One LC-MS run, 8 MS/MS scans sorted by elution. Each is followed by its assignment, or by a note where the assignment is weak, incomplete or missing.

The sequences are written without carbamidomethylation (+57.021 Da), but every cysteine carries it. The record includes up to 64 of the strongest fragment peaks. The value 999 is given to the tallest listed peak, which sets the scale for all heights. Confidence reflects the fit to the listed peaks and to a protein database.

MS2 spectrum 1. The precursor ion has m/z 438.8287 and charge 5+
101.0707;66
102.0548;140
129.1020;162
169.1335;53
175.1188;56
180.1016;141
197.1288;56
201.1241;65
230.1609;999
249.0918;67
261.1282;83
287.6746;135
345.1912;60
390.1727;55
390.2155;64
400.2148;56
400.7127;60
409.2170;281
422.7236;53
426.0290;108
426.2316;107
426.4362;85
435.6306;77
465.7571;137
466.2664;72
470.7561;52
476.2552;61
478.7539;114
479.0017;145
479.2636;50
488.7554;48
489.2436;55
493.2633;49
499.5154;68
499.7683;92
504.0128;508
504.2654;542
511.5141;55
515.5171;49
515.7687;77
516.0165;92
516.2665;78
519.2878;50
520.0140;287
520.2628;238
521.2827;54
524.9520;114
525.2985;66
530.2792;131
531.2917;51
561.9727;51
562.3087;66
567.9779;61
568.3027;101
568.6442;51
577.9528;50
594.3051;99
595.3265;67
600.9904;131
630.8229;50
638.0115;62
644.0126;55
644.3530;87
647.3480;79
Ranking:
- LM[Oxidation]EVEKEKQELQDDKRR - high
Mass error: -1.8 ppm; Bonds covered: 12 of 16; Measured neutral mass: 2189.107 Da; Order not shown by the fragments: L1-M2, K6-K8, K15-R16
Fragment ions:
101.0707;66 "imm(Q)"
102.0548;140 "imm(E)"
129.1020;162 "n/a"
169.1335;53 "n/a"
175.1188;56 "y1"
180.1016;141 "n/a"
197.1288;56 "b2-CH4SO"
201.1241;65 "n/a"
230.1609;999 "y3^2+"
249.0918;67 "n/a"
261.1282;83 "b2"
287.6746;135 "y4^2+"
345.1912;60 "y5^2+"
390.1727;55 "b3"
390.2155;64 "n/a"
400.2148;56 "y6-H2O^2+"
400.7127;60 "n/a"
409.2170;281 "y6^2+"
422.7236;53 "n/a"
426.0290;108 "precursor-CH4SO^5+"
426.2316;107 "precursor-CH4SO^5+ M+1"
426.4362;85 "precursor-CH4SO^5+ M+2"
435.6306;77 "n/a"
465.7571;137 "y7^2+"
466.2664;72 "n/a"
470.7561;52 "n/a"
476.2552;61 "n/a"
478.7539;114 "n/a"
479.0017;145 "n/a"
479.2636;50 "n/a"
488.7554;48 "n/a"
489.2436;55 "b4"
493.2633;49 "b8-H2O^2+"
499.5154;68 "n/a"
499.7683;92 "n/a"
504.0128;508 "n/a"
504.2654;542 "n/a"
511.5141;55 "n/a"
515.5171;49 "n/a"
515.7687;77 "n/a"
516.0165;92 "n/a"
516.2665;78 "n/a"
519.2878;50 "n/a"
520.0140;287 "n/a"
520.2628;238 "n/a"
521.2827;54 "y8-H2O^2+"
524.9520;114 "y12^3+"
525.2985;66 "n/a"
530.2792;131 "y8^2+"
531.2917;51 "n/a"
561.9727;51 "n/a"
562.3087;66 "n/a"
567.9779;61 "y13^3+"
568.3027;101 "n/a"
568.6442;51 "n/a"
577.9528;50 "b14^3+"
594.3051;99 "y9^2+"
595.3265;67 "n/a"
600.9904;131 "y14^3+"
630.8229;50 "b10^2+"
638.0115;62 "n/a"
644.0126;55 "y15^3+"
644.3530;87 "y15^3+ M+1"
647.3480;79 "n/a"

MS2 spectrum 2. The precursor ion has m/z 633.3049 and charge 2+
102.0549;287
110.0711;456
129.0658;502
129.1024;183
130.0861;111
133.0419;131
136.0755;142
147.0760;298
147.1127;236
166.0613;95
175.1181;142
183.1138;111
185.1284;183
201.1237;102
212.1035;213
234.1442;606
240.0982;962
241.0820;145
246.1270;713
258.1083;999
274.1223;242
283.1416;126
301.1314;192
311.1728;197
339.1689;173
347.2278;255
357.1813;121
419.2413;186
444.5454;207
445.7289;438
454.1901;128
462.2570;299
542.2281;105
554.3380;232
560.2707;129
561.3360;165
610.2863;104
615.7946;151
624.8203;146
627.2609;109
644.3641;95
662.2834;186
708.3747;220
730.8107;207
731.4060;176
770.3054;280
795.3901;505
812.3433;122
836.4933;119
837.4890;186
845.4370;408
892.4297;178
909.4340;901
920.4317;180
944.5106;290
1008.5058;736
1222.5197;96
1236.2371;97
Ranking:
- EQVNSM[Oxidation]VDISK - high
Mass error: -1.3 ppm; Bonds covered: 7 of 10; Measured neutral mass: 1264.595 Da; Order not shown by the fragments: E1-Q2, S5-V7
Fragment ions:
102.0549;287 "a1"
110.0711;456 "n/a"
129.0658;502 "n/a"
129.1024;183 "y1-H2O"
130.0861;111 "y1-NH3"
133.0419;131 "n/a"
136.0755;142 "n/a"
147.0760;298 "n/a"
147.1127;236 "y1"
166.0613;95 "n/a"
175.1181;142 "n/a"
183.1138;111 "int(IS-H2O)"
185.1284;183 "n/a"
201.1237;102 "int(IS)"
212.1035;213 "n/a"
234.1442;606 "y2"
240.0982;962 "b2-H2O"
241.0820;145 "b2-NH3"
246.1270;713 "n/a"
258.1083;999 "b2"
274.1223;242 "n/a"
283.1416;126 "n/a"
301.1314;192 "n/a"
311.1728;197 "n/a"
339.1689;173 "b3-H2O"
347.2278;255 "y3"
357.1813;121 "b3"
419.2413;186 "n/a"
444.5454;207 "n/a"
445.7289;438 "n/a"
454.1901;128 "b4-NH3"
462.2570;299 "y4"
542.2281;105 "n/a"
554.3380;232 "n/a"
560.2707;129 "y10-NH3^2+"
561.3360;165 "n/a"
610.2863;104 "n/a"
615.7946;151 "n/a"
624.8203;146 "n/a"
627.2609;109 "n/a"
644.3641;95 "y6-CH4SO"
662.2834;186 "n/a"
708.3747;220 "n/a"
730.8107;207 "n/a"
731.4060;176 "n/a"
770.3054;280 "n/a"
795.3901;505 "y7"
812.3433;122 "n/a"
836.4933;119 "n/a"
837.4890;186 "n/a"
845.4370;408 "y8-CH4SO"
892.4297;178 "n/a"
909.4340;901 "y8"
920.4317;180 "n/a"
944.5106;290 "y9-CH4SO"
1008.5058;736 "y9"
1222.5197;96 "n/a"
1236.2371;97 "n/a"

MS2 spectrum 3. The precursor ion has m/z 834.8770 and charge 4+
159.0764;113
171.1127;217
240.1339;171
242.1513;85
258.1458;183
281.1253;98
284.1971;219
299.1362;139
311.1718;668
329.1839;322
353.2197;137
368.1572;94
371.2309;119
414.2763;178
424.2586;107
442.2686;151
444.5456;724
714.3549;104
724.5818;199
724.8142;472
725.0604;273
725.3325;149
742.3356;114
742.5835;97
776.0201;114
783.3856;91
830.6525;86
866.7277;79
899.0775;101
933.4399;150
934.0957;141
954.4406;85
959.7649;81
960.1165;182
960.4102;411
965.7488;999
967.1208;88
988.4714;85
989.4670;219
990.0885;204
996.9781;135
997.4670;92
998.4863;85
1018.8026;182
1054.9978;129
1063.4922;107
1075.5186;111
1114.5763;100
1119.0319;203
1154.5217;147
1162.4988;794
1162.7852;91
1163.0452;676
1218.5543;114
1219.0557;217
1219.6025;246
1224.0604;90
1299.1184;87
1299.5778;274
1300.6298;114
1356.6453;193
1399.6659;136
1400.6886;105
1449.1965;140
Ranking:
- IGLSAPSNCISEDEGQNHQGQSCIHRPCGK - low
Measured neutral mass: 3335.479 Da
Fragment ions:
159.0764;113 "n/a"
171.1127;217 "b2"
240.1339;171 "int(GLS-H2O)"
242.1513;85 "n/a"
258.1458;183 "int(GLS)"
281.1253;98 "int(PSN-H2O)"
284.1971;219 "b3"
299.1362;139 "int(PSN)"
311.1718;668 "n/a"
329.1839;322 "int(GLSA)"
353.2197;137 "b4-H2O"
368.1572;94 "n/a"
371.2309;119 "b4"
414.2763;178 "n/a"
424.2586;107 "b5-H2O"
442.2686;151 "b5"
444.5456;724 "n/a"
714.3549;104 "n/a"
724.5818;199 "n/a"
724.8142;472 "n/a"
725.0604;273 "n/a"
725.3325;149 "n/a"
742.3356;114 "n/a"
742.5835;97 "n/a"
776.0201;114 "n/a"
783.3856;91 "n/a"
830.6525;86 "n/a"
866.7277;79 "n/a"
899.0775;101 "n/a"
933.4399;150 "n/a"
934.0957;141 "n/a"
954.4406;85 "n/a"
959.7649;81 "n/a"
960.1165;182 "n/a"
960.4102;411 "n/a"
965.7488;999 "y25^3+"
967.1208;88 "n/a"
988.4714;85 "n/a"
989.4670;219 "n/a"
990.0885;204 "n/a"
996.9781;135 "n/a"
997.4670;92 "n/a"
998.4863;85 "n/a"
1018.8026;182 "n/a"
1054.9978;129 "n/a"
1063.4922;107 "n/a"
1075.5186;111 "n/a"
1114.5763;100 "n/a"
1119.0319;203 "n/a"
1154.5217;147 "n/a"
1162.4988;794 "y20^2+"
1162.7852;91 "n/a"
1163.0452;676 "n/a"
1218.5543;114 "n/a"
1219.0557;217 "n/a"
1219.6025;246 "n/a"
1224.0604;90 "n/a"
1299.1184;87 "n/a"
1299.5778;274 "n/a"
1300.6298;114 "n/a"
1356.6453;193 "n/a"
1399.6659;136 "n/a"
1400.6886;105 "n/a"
1449.1965;140 "n/a"

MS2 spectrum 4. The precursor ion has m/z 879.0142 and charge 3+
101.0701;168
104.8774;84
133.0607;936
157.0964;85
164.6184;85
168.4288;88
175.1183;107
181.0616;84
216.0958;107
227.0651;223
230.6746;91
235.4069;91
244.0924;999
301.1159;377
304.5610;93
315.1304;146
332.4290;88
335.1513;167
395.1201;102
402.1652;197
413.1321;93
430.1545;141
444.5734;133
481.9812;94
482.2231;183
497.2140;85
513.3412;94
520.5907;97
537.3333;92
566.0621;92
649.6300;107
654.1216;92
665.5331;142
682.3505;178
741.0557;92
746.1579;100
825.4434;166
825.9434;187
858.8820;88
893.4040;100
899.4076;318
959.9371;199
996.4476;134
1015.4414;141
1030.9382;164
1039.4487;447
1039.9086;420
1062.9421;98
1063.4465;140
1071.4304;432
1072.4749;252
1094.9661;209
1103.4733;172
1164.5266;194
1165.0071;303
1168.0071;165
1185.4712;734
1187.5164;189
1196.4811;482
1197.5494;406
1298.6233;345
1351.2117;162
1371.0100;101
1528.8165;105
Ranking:
- DQGEQCDDM[Oxidation]NKINGDGCSLFCR - fairly high
Mass error: +0.2 ppm; Bonds covered: 8 of 21; Measured neutral mass: 2634.021 Da; Order not shown by the fragments: D1-Q2, Q5-I12, G14-L19
Fragment ions:
101.0701;168 "imm(Q)"
104.8774;84 "n/a"
133.0607;936 "n/a"
157.0964;85 "n/a"
164.6184;85 "n/a"
168.4288;88 "n/a"
175.1183;107 "y1"
181.0616;84 "n/a"
216.0958;107 "a2"
227.0651;223 "b2-NH3"
230.6746;91 "n/a"
235.4069;91 "n/a"
244.0924;999 "b2"
301.1159;377 "b3"
304.5610;93 "n/a"
315.1304;146 "int(QGE)"
332.4290;88 "n/a"
335.1513;167 "y2"
395.1201;102 "n/a"
402.1652;197 "n/a"
413.1321;93 "b4-NH3"
430.1545;141 "b4"
444.5734;133 "n/a"
481.9812;94 "n/a"
482.2231;183 "y3"
497.2140;85 "n/a"
513.3412;94 "n/a"
520.5907;97 "n/a"
537.3333;92 "n/a"
566.0621;92 "n/a"
649.6300;107 "n/a"
654.1216;92 "n/a"
665.5331;142 "n/a"
682.3505;178 "n/a"
741.0557;92 "n/a"
746.1579;100 "n/a"
825.4434;166 "n/a"
825.9434;187 "n/a"
858.8820;88 "n/a"
893.4040;100 "n/a"
899.4076;318 "n/a"
959.9371;199 "n/a"
996.4476;134 "n/a"
1015.4414;141 "n/a"
1030.9382;164 "n/a"
1039.4487;447 "n/a"
1039.9086;420 "n/a"
1062.9421;98 "n/a"
1063.4465;140 "n/a"
1071.4304;432 "y9"
1072.4749;252 "n/a"
1094.9661;209 "n/a"
1103.4733;172 "n/a"
1164.5266;194 "n/a"
1165.0071;303 "n/a"
1168.0071;165 "n/a"
1185.4712;734 "y10"
1187.5164;189 "n/a"
1196.4811;482 "y20^2+"
1197.5494;406 "n/a"
1298.6233;345 "n/a"
1351.2117;162 "n/a"
1371.0100;101 "n/a"
1528.8165;105 "n/a"

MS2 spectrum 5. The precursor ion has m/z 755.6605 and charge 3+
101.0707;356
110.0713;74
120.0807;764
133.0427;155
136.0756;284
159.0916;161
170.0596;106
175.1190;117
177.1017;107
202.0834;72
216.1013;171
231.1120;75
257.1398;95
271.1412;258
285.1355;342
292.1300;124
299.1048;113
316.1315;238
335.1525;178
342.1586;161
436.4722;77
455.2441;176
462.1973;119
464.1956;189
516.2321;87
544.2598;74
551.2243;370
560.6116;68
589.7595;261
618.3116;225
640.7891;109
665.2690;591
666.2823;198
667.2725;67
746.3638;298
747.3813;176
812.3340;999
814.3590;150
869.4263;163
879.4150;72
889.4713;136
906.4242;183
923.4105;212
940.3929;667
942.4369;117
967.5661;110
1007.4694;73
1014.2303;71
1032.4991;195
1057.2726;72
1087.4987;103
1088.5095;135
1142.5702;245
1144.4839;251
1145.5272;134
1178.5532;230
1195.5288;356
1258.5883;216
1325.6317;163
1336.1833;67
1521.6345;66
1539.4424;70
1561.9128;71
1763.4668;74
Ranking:
- FHGLYQCTNGFQFNSECR - high
Mass error: +3.0 ppm; Bonds covered: 14 of 17; Measured neutral mass: 2263.960 Da; Order not shown by the fragments: F1-H2, C7-N9
Fragment ions:
101.0707;356 "imm(Q)"
110.0713;74 "imm(H)"
120.0807;764 "imm(F)"
133.0427;155 "imm(C(cam))"
136.0756;284 "imm(Y)"
159.0916;161 "n/a"
170.0596;106 "n/a"
175.1190;117 "y1"
177.1017;107 "n/a"
202.0834;72 "int(NS)"
216.1013;171 "n/a"
231.1120;75 "n/a"
257.1398;95 "a2"
271.1412;258 "n/a"
285.1355;342 "b2"
292.1300;124 "int(YQ)"
299.1048;113 "n/a"
316.1315;238 "n/a"
335.1525;178 "y2"
342.1586;161 "b3"
436.4722;77 "n/a"
455.2441;176 "b4"
462.1973;119 "n/a"
464.1956;189 "y3"
516.2321;87 "n/a"
544.2598;74 "n/a"
551.2243;370 "y4"
560.6116;68 "n/a"
589.7595;261 "b10^2+"
618.3116;225 "b5"
640.7891;109 "n/a"
665.2690;591 "y5"
666.2823;198 "n/a"
667.2725;67 "n/a"
746.3638;298 "b6"
747.3813;176 "n/a"
812.3340;999 "y6"
814.3590;150 "n/a"
869.4263;163 "n/a"
879.4150;72 "n/a"
889.4713;136 "n/a"
906.4242;183 "n/a"
923.4105;212 "n/a"
940.3929;667 "y7"
942.4369;117 "n/a"
967.5661;110 "n/a"
1007.4694;73 "n/a"
1014.2303;71 "n/a"
1032.4991;195 "n/a"
1057.2726;72 "n/a"
1087.4987;103 "n/a"
1088.5095;135 "n/a"
1142.5702;245 "n/a"
1144.4839;251 "y9"
1145.5272;134 "n/a"
1178.5532;230 "n/a"
1195.5288;356 "n/a"
1258.5883;216 "n/a"
1325.6317;163 "n/a"
1336.1833;67 "n/a"
1521.6345;66 "n/a"
1539.4424;70 "n/a"
1561.9128;71 "n/a"
1763.4668;74 "n/a"

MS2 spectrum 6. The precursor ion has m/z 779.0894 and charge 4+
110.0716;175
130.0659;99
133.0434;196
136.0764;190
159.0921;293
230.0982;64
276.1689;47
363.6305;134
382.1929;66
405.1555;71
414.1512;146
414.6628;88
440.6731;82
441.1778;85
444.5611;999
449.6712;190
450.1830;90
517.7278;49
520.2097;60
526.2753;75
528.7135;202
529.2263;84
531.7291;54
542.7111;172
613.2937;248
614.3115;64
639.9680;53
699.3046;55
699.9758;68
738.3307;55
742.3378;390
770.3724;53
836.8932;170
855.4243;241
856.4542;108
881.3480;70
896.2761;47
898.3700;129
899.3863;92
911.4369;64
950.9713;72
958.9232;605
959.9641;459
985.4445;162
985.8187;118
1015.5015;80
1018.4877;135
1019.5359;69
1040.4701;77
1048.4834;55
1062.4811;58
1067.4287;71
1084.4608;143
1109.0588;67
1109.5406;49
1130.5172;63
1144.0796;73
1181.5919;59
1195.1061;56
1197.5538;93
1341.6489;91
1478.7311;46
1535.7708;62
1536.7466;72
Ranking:
- CPESDHTAWIPFHGHCYYIESSYTR - fairly high
Mass error: +1.7 ppm; Bonds covered: 10 of 24; Measured neutral mass: 3112.328 Da; Order not shown by the fragments: C1-H6, P11-Y17, S21-Y23, T24-R25
Fragment ions:
110.0716;175 "imm(H)"
130.0659;99 "n/a"
133.0434;196 "a1"
136.0764;190 "imm(Y)"
159.0921;293 "imm(W)"
230.0982;64 "a2"
276.1689;47 "y2"
363.6305;134 "b6^2+"
382.1929;66 "n/a"
405.1555;71 "n/a"
414.1512;146 "b7^2+"
414.6628;88 "n/a"
440.6731;82 "b8-H2O^2+"
441.1778;85 "b8-H2O^2+ M+1"
444.5611;999 "n/a"
449.6712;190 "b8^2+"
450.1830;90 "n/a"
517.7278;49 "n/a"
520.2097;60 "n/a"
526.2753;75 "n/a"
528.7135;202 "n/a"
529.2263;84 "n/a"
531.7291;54 "n/a"
542.7111;172 "b9^2+"
613.2937;248 "y5"
614.3115;64 "n/a"
639.9680;53 "n/a"
699.3046;55 "n/a"
699.9758;68 "n/a"
738.3307;55 "n/a"
742.3378;390 "y6"
770.3724;53 "n/a"
836.8932;170 "n/a"
855.4243;241 "y7"
856.4542;108 "n/a"
881.3480;70 "n/a"
896.2761;47 "n/a"
898.3700;129 "n/a"
899.3863;92 "n/a"
911.4369;64 "n/a"
950.9713;72 "n/a"
958.9232;605 "y15^2+"
959.9641;459 "n/a"
985.4445;162 "n/a"
985.8187;118 "n/a"
1015.5015;80 "n/a"
1018.4877;135 "y8"
1019.5359;69 "n/a"
1040.4701;77 "n/a"
1048.4834;55 "n/a"
1062.4811;58 "n/a"
1067.4287;71 "n/a"
1084.4608;143 "n/a"
1109.0588;67 "n/a"
1109.5406;49 "n/a"
1130.5172;63 "n/a"
1144.0796;73 "n/a"
1181.5919;59 "n/a"
1195.1061;56 "n/a"
1197.5538;93 "n/a"
1341.6489;91 "n/a"
1478.7311;46 "n/a"
1535.7708;62 "n/a"
1536.7466;72 "n/a"

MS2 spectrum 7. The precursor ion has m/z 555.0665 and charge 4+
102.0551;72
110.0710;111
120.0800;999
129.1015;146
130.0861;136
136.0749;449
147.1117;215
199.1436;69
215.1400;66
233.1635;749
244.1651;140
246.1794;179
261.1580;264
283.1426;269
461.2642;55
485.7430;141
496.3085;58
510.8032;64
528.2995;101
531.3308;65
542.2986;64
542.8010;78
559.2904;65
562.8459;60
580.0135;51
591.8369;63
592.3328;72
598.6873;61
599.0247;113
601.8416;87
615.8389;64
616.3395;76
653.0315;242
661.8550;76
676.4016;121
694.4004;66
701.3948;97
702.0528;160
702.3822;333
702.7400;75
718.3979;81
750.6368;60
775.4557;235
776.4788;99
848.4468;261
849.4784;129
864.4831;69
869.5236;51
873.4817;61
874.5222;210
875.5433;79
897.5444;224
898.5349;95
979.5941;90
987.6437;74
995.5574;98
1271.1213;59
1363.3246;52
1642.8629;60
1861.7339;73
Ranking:
- IFYGSFHKLHIVVSETLVK - fairly high
Mass error: +0.5 ppm; Bonds covered: 6 of 18; Measured neutral mass: 2216.237 Da; Order not shown by the fragments: Y3-I11, V13-L17
Fragment ions:
102.0551;72 "imm(E)"
110.0710;111 "imm(H)"
120.0800;999 "imm(F)"
129.1015;146 "y1-H2O"
130.0861;136 "y1-NH3"
136.0749;449 "imm(Y)"
147.1117;215 "y1"
199.1436;69 "int(VV)"
215.1400;66 "int(TL)"
233.1635;749 "a2"
244.1651;140 "n/a"
246.1794;179 "y2"
261.1580;264 "b2"
283.1426;269 "n/a"
461.2642;55 "n/a"
485.7430;141 "n/a"
496.3085;58 "n/a"
510.8032;64 "n/a"
528.2995;101 "n/a"
531.3308;65 "n/a"
542.2986;64 "n/a"
542.8010;78 "n/a"
559.2904;65 "n/a"
562.8459;60 "n/a"
580.0135;51 "n/a"
591.8369;63 "n/a"
592.3328;72 "n/a"
598.6873;61 "n/a"
599.0247;113 "n/a"
601.8416;87 "n/a"
615.8389;64 "n/a"
616.3395;76 "n/a"
653.0315;242 "y17^3+"
661.8550;76 "n/a"
676.4016;121 "n/a"
694.4004;66 "n/a"
701.3948;97 "n/a"
702.0528;160 "y18^3+"
702.3822;333 "y18^3+ M+1"
702.7400;75 "n/a"
718.3979;81 "n/a"
750.6368;60 "n/a"
775.4557;235 "y7"
776.4788;99 "n/a"
848.4468;261 "n/a"
849.4784;129 "n/a"
864.4831;69 "n/a"
869.5236;51 "n/a"
873.4817;61 "n/a"
874.5222;210 "y8"
875.5433;79 "n/a"
897.5444;224 "n/a"
898.5349;95 "n/a"
979.5941;90 "n/a"
987.6437;74 "n/a"
995.5574;98 "n/a"
1271.1213;59 "n/a"
1363.3246;52 "n/a"
1642.8629;60 "n/a"
1861.7339;73 "n/a"

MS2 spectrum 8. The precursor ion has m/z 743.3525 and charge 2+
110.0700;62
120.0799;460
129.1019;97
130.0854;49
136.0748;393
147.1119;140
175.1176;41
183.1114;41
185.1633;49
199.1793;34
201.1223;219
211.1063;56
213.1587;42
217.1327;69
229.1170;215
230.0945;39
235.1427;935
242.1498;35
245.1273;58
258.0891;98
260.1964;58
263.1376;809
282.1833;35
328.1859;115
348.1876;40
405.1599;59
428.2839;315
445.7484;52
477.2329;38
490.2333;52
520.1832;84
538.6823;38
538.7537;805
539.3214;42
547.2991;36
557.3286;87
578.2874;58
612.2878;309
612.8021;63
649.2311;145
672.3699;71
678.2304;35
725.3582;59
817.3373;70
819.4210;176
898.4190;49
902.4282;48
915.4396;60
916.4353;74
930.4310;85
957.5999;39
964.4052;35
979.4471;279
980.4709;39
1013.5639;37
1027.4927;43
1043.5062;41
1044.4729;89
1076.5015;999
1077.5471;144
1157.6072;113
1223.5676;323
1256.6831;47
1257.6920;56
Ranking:
- YVFPCFDEPALK - high
Mass error: -7.1 ppm; Bonds covered: 8 of 11; Measured neutral mass: 1484.690 Da; Order not shown by the fragments: Y1-V2, F6-D7, P9-A10
Fragment ions:
110.0700;62 "n/a"
120.0799;460 "imm(F)"
129.1019;97 "y1-H2O"
130.0854;49 "y1-NH3"
136.0748;393 "imm(Y)"
147.1119;140 "y1"
175.1176;41 "n/a"
183.1114;41 "n/a"
185.1633;49 "n/a"
199.1793;34 "n/a"
201.1223;219 "n/a"
211.1063;56 "n/a"
213.1587;42 "n/a"
217.1327;69 "n/a"
229.1170;215 "n/a"
230.0945;39 "int(PC-CO)"
235.1427;935 "a2"
242.1498;35 "n/a"
245.1273;58 "b2-H2O"
258.0891;98 "int(PC)"
260.1964;58 "y2"
263.1376;809 "b2"
282.1833;35 "n/a"
328.1859;115 "n/a"
348.1876;40 "n/a"
405.1599;59 "int(FPC)"
428.2839;315 "y4"
445.7484;52 "n/a"
477.2329;38 "n/a"
490.2333;52 "y8^2+"
520.1832;84 "int(PCFD)"
538.6823;38 "n/a"
538.7537;805 "y9^2+"
539.3214;42 "n/a"
547.2991;36 "n/a"
557.3286;87 "y5"
578.2874;58 "n/a"
612.2878;309 "y10^2+"
612.8021;63 "n/a"
649.2311;145 "n/a"
672.3699;71 "n/a"
678.2304;35 "n/a"
725.3582;59 "n/a"
817.3373;70 "n/a"
819.4210;176 "y7"
898.4190;49 "n/a"
902.4282;48 "n/a"
915.4396;60 "n/a"
916.4353;74 "n/a"
930.4310;85 "n/a"
957.5999;39 "n/a"
964.4052;35 "n/a"
979.4471;279 "y8"
980.4709;39 "n/a"
1013.5639;37 "n/a"
1027.4927;43 "n/a"
1043.5062;41 "n/a"
1044.4729;89 "n/a"
1076.5015;999 "y9"
1077.5471;144 "n/a"
1157.6072;113 "n/a"
1223.5676;323 "y10"
1256.6831;47 "n/a"
1257.6920;56 "n/a"

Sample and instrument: The sample analysed here came from Homo sapiens. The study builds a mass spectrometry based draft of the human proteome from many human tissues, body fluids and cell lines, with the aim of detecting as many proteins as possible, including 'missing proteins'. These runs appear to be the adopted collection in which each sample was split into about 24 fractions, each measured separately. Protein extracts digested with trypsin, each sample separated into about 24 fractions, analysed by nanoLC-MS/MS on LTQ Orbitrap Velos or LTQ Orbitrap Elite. Digestion was done with trypsin. Fragmentation: HCD.